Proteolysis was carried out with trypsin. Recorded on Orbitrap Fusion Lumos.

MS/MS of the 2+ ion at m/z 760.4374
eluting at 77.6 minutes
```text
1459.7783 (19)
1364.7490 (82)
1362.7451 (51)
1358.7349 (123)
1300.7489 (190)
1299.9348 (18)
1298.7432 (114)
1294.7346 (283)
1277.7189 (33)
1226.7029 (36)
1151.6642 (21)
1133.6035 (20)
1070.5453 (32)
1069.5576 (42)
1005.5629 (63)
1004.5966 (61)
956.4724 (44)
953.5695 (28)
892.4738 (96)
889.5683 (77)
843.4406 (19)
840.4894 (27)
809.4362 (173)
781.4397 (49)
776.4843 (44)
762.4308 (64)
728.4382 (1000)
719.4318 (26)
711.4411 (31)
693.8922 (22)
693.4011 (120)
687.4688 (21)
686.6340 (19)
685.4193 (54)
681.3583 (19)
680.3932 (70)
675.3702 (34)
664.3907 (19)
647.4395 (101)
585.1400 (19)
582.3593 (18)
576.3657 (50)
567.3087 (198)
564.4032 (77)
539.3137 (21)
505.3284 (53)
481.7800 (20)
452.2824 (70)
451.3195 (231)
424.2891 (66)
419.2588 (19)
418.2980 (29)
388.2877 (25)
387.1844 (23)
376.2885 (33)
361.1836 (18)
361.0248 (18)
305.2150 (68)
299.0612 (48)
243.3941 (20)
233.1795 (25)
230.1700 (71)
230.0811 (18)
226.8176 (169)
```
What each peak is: 451.3195: y1 +K[TMTpro], 564.4032: y2 +L, 711.4411: y3 +M[Oxidation], 840.4894: y4 +E, 953.5695: y5 +L, 452.2824: b1 +[TMTpro]-F, 567.3087: b2 +D, 680.3932: b3 +L, 809.4362: b4 +E, 956.4724: b5 +M[Oxidation], 1069.5576: b6 +L, 647.4395: y3-CH4SO, 776.4843: y4-CH4SO, 889.5683: y5-CH4SO, 1004.5966: y6-CH4SO, 892.4738: b5-CH4SO, 1005.5629: b6-CH4SO, 424.2891: a1, 539.3137: a2, 781.4397: a4, 728.4382: precursor-CH4SO^2, 305.2150: intact tag
Proposed sequence: [TMTpro]-FDLEM[Oxidation]LK[TMTpro] (0.99)
Calculated mass: 1518.8613 Da; Cleavages seen: 6 of 6; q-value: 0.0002; Order not fixed by the main ion series: none